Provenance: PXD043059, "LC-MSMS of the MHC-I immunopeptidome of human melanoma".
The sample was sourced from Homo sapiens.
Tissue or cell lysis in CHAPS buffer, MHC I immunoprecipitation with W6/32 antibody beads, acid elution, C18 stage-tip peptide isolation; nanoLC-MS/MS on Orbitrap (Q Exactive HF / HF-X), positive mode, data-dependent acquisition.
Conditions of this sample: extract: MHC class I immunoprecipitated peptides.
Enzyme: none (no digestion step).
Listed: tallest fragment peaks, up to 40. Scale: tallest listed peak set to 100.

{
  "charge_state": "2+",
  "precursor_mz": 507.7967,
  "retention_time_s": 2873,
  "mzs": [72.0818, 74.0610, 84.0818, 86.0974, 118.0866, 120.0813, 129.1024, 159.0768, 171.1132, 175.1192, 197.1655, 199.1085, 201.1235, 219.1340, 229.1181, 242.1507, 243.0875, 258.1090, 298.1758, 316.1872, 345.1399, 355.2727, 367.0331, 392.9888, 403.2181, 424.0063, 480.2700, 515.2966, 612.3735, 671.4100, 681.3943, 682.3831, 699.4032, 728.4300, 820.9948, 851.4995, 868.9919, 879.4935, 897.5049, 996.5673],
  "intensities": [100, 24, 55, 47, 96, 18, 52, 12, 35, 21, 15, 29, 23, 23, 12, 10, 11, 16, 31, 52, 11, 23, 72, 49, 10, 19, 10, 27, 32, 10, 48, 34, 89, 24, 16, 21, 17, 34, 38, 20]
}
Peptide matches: {"KLIQESPTV": 0.99}
Formula: C45H79N11O15 | Calculated mass: 1013.5757 Da | Share of listed intensity explained: 68% | Cleavages seen: 5 of 8 | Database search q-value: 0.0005 | Protein: Centrosomal protein of 57 kDa (CEP57, Q86XR8) | Protein positions: 383-391 | Residues the ladder does not order: K1-I3, Q4-E5
Peak assignments:
72.0818: immonium V
118.0866: y(1)
699.4032: b(6)
84.0818: immonium K-NH3
316.1872: y(3)
681.3943: b(6)-H2O
86.0974: immonium L/I
897.5049: b(8)
171.1132: internal PT-CO
682.3831: b(6)-NH3
879.4935: b(8)-H2O
612.3735: b(5)
298.1758: y(3)-H2O
199.1085: internal PT
74.0610: immonium T
201.1235: y(2)-H2O
219.1340: y(2)
355.2727: b(3)
258.1090: internal QE
345.1399: internal QES
403.2181: y(4)
671.4100: a(6)
242.1507: internal IQ